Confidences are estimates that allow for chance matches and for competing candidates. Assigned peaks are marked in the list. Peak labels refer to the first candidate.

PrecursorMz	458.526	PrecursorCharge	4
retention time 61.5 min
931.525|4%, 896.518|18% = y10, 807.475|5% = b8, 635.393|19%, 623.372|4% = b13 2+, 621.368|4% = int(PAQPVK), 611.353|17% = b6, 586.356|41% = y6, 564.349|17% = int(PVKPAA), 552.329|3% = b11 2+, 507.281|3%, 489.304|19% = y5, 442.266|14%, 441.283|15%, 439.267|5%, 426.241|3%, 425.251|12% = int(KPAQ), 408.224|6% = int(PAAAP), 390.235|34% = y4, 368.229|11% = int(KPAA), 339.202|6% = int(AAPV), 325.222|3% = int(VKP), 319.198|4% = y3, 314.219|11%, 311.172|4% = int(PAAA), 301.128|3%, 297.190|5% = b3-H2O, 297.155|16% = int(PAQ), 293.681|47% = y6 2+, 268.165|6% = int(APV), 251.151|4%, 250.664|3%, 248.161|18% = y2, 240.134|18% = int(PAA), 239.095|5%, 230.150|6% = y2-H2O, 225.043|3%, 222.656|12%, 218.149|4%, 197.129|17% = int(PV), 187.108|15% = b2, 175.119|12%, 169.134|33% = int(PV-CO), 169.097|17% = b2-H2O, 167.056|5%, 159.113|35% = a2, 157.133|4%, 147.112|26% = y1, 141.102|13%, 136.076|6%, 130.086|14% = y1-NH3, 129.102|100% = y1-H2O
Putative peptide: SVKPAQPVKPAAAPVAATK
Assignment confidence: 99%
Molecular formula: C83H143N23O23
Backbone bonds with an ion: 11 of 18
From protein: Hyaluronan/mRNA-binding protein domain-containing protein (vig-1, H2KYR1)
Residues: 45-63
Neutral mass: 1830.075 Da
Order not shown by the fragments: S1-V2, K3-Q6, P7-V8, P10-A11

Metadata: The sample material stems from Caenorhabditis elegans. Conditions of this sample: material: whole animals, neuronal proteins labelled by TurboID; genotype: pkc-1(nj3) loss of function; pan-neuronal TurboID; time: young adult; extract: streptavidin-enriched proteins, total peptides. The peptides result from digestion with trypsin. Which instrument and fragmentation? Q Exactive HF and HCD.